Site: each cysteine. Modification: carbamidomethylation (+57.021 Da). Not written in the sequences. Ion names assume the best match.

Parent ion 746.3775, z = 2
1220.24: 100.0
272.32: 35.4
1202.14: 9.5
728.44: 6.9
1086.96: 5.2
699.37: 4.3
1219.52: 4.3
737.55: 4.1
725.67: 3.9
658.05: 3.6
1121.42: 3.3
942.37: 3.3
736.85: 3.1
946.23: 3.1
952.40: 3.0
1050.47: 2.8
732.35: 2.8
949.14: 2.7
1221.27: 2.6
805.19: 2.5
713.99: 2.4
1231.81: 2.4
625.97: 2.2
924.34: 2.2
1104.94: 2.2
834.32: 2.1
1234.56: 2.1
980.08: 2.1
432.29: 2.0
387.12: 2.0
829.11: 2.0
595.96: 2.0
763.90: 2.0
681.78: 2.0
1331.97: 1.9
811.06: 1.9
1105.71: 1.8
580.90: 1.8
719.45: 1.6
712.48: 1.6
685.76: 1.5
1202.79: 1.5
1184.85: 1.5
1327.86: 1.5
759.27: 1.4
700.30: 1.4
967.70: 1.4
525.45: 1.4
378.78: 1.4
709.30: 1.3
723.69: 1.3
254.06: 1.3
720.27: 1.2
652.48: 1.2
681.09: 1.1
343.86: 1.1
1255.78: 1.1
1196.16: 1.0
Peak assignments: y2 = 272.32; y3 = 387.12; b6 = 658.05; y7 = 834.32; b9-H2O = 924.34; b9 = 942.37; y8 = 949.14; y9 = 1050.47; y10 = 1121.42; b11-H2O = 1202.14; b11 = 1220.24; b11 13C = 1221.27; y11 = 1234.56
Best hit: EKLATDANVYDPR
Confidence in the match: 99%
Chemical formula: C64H102N18O23; Monoisotopic mass: 1490.7365 Da; Error: +2.6 ppm; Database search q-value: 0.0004; Protein match: Fructose-bisphosphate aldolase (C8U37_11733, A0A2T5IF45); Residues: 246-258

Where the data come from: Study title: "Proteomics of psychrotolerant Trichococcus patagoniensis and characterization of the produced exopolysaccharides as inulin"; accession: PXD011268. In terms of species, the sample is from Trichococcus patagoniensis. Conditions of this sample: strain: DSM 18806T; material: cells; treatment: growth at 30 °C; extract: French press lysate, in-gel tryptic digest; fraction: gel slice c. Enzymatic digestion was performed using trypsin. The mass spectrometer used was LTQ Orbitrap, with CID as the fragmentation method. Low-resolution MS/MS; allow 0.5 m/z on fragment masses.